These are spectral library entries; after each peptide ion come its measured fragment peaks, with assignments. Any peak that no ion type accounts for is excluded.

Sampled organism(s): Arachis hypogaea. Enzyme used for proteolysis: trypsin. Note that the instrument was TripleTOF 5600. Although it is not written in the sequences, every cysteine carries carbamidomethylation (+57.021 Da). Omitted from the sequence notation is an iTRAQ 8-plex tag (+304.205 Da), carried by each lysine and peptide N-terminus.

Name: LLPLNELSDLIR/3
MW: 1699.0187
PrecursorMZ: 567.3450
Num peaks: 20
158.089 4 y1-NH3
271.173 4 y2-NH3
288.199 5 y2
325.185 12 internal PLN
384.262 3 y3-NH3
390.296 12 a1
401.288 25 y3
418.292 100 b1
429.238 3 internal LSDL
503.378 9 a2
516.323 5 y4
531.379 84 b2
603.349 33 y5
716.438 22 y6
741.513 7 b4
845.477 12 y7
942.497 5 y8-NH3
959.529 21 y8
984.605 4 b6
1072.614 5 y9
Confidence in the match: 99%

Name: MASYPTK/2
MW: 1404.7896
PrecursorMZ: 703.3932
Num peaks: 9
305.213 65 intact tag
436.248 100 b1
451.318 78 y1
507.285 28 b2
594.329 49 b3
739.389 32 b4-H2O
812.482 28 y4
899.501 30 y5
970.549 42 y6
Confidence in the match: 85%

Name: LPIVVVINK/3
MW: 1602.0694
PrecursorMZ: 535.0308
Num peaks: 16
183.150 5 internal PI-CO
211.143 5 internal PI
305.211 20 intact tag
418.295 100 b1
451.315 20 y1
515.348 8 b2
548.330 4 y2-NH3
565.352 17 y2
600.441 10 a3
628.435 18 b3
678.456 11 y3
727.496 23 b4
777.503 6 y4
826.554 8 b5
876.597 3 y5
925.654 5 b6
Confidence in the match: 99%

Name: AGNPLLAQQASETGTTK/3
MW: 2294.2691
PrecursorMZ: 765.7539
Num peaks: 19
376.250 23 b1
433.266 14 b2
451.313 23 y1
519.313 6 a3
547.319 100 b3
644.378 12 b4
653.406 8 y3
692.417 8 y4-H2O
710.440 17 y4
729.450 7 a5
757.449 17 b5
842.537 7 a6
870.527 35 b6
941.559 15 b7
1009.545 7 y7-H2O
1027.540 5 y7
1069.630 12 b8
1209.634 5 y9-NH3
1268.743 7 b10
Confidence in the match: 99%